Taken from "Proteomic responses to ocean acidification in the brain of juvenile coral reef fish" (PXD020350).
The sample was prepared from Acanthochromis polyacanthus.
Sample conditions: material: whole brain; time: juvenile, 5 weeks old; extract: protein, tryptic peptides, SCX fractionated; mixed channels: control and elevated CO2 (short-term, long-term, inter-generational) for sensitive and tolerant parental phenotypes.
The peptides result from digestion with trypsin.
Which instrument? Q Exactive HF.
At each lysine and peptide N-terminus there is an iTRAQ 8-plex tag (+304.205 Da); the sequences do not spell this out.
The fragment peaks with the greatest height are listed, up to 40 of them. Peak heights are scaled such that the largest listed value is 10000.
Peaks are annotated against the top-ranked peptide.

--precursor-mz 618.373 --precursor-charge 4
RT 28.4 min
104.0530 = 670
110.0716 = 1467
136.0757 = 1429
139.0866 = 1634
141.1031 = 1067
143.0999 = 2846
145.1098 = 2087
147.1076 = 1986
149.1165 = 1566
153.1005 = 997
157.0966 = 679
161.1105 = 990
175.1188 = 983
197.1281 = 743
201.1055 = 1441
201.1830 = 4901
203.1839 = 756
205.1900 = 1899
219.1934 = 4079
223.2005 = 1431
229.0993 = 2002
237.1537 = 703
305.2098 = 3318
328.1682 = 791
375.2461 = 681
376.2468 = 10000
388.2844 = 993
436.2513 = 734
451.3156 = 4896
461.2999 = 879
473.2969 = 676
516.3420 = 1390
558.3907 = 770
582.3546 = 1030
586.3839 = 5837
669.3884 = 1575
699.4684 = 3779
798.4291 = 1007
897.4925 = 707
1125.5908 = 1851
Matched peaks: 451.3156 = y1 | 582.3546 = y2 | 669.3884 = y3 | 798.4291 = y4 | 897.4925 = y5 | 1125.5908 = y7 | 376.2468 = b1 | 473.2969 = b2 | 586.3839 = b3 | 699.4684 = b4 | 558.3907 = a3 | 201.1055 = internal PM-CO | 229.0993 = internal PM | 328.1682 = internal PMV | 104.0530 = Imm-M | 305.2098 = intact tag
Putative peptide: APILITKPMVESMK 0.90
Modifications: only the fixed ones
Matched intensity: 52%
Bond coverage: 10 of 13
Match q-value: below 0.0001
Source protein: NAD(P) transhydrogenase, mitochondrial (A0A3Q1H1D4)
Precursor neutral mass: 2469.463 Da